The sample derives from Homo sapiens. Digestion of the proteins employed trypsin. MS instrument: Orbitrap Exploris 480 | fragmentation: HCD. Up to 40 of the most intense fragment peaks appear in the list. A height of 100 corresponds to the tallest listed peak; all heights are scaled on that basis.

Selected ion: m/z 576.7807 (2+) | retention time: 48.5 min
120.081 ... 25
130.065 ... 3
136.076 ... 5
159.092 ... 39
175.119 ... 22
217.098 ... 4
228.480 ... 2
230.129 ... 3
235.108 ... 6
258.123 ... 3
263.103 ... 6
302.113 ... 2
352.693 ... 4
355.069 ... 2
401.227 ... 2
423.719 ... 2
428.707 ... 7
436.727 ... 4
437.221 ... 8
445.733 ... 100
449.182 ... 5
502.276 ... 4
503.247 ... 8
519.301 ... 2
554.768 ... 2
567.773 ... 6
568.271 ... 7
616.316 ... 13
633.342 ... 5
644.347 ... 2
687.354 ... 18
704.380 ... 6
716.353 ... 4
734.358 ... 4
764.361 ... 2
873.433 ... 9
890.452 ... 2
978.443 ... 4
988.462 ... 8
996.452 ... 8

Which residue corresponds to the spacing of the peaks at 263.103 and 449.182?
A residue mass of 186.079, that of tryptophan (W), matches the observed gap of 186.079.

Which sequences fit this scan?
FDWANTSRR
Posterior probability: 0.99

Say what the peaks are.
175.119 = y(1), 519.301 = y(4), 633.342 = y(5), 704.380 = y(6), 352.693 = y(6)^2, 890.452 = y(7), 445.733 = y(7)^2, 503.247 = y(8)^2, 263.103 = b(2), 449.182 = b(3), 978.443 = b(8), 401.227 = y(3)-NH3, 502.276 = y(4)-NH3, 616.316 = y(5)-NH3, 687.354 = y(6)-NH3, 873.433 = y(7)-NH3, 436.727 = y(7)-H2O^2, 437.221 = y(7)-NH3^2, 988.462 = y(8)-NH3, 235.108 = a(2), 567.773 = p-H2O^2, 568.271 = p-NH3^2, 230.129 = int(WA-CO), 258.123 = int(WA), 302.113 = int(DW), 120.081 = imm F, 159.092 = imm W